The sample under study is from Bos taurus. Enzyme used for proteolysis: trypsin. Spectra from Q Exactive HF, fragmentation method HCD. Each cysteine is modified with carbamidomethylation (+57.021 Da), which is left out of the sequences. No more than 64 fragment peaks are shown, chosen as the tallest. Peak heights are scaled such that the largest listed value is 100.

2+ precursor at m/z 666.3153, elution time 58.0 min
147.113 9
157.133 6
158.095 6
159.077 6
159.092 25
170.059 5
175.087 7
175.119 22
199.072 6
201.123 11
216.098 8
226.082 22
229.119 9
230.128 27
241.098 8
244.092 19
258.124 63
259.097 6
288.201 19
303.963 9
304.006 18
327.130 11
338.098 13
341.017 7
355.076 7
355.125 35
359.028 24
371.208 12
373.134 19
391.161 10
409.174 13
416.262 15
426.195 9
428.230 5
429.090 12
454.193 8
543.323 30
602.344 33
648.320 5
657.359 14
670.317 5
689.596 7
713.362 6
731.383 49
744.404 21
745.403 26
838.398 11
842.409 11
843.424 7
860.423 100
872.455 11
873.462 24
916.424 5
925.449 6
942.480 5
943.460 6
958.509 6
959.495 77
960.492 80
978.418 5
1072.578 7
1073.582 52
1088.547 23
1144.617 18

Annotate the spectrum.
158.095 [y1-NH3] | 159.092 [imm(W)] | 175.119 [y1] | 201.123 [int(EV-CO)] | 216.098 [a2] | 226.082 [b2-H2O] | 229.119 [int(EV)] | 244.092 [b2] | 288.201 [y2] | 355.125 [b3-H2O] | 373.134 [b3] | 416.262 [y3] | 428.230 [int(WQL)] | 454.193 [b4-H2O] | 602.344 [y4] | 713.362 [y5-H2O] | 731.383 [y5] | 842.409 [y6-H2O] | 860.423 [y6] | 942.480 [y7-NH3] | 959.495 [y7] | 960.492 [y7 13C] | 1088.547 [y8]

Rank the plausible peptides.
ENEVEEWQLR 0.99
Another precursor seems to contribute: WALSQSNPSALR [z=2] - 258.124 [b2] | 371.208 [b3] | 543.323 [y5] | 744.404 [y7] | 872.455 [y8] | 1072.578 [y10]